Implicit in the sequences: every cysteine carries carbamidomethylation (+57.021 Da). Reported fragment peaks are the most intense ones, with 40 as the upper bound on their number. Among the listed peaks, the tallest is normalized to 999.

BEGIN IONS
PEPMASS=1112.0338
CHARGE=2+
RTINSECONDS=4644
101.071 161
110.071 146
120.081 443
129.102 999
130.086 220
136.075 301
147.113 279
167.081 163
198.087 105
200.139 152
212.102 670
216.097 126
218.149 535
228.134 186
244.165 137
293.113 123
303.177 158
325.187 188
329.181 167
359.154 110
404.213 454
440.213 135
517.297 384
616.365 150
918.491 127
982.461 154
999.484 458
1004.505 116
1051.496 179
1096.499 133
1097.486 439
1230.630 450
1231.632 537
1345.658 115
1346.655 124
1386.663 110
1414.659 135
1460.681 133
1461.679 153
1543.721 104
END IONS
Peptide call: QNAFYEILNMPNLNEEQR [very weak]; alternatively KEPTLESEAFSLEDGNELSK [very weak]
More than one sequence is compatible with the scan.
Neutral mass: 2222.053 Da
Peak annotations (first sequence): 303.18 y2, 999.48 y8, 982.46 y8-NH3, 101.07 a1, 120.08 immonium F, 136.08 immonium Y

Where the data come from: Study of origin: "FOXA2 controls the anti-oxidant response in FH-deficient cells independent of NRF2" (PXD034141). Origin (species): Mus musculus. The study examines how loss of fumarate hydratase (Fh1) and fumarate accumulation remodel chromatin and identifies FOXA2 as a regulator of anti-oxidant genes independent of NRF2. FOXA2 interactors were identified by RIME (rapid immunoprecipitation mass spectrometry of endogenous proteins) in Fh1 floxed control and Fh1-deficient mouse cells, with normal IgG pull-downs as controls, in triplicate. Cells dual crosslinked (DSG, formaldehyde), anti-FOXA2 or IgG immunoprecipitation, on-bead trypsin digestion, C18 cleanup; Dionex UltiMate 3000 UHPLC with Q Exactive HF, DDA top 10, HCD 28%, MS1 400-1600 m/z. Sample conditions: strain: Fh1-/- clone 1 cell line; material: cells; genotype: Fh1 knockout; time: 48 hours culture; extract: RIME immunoprecipitation, on-bead tryptic digest. The protease used was trypsin. Run on Q Exactive HF, fragmented with HCD.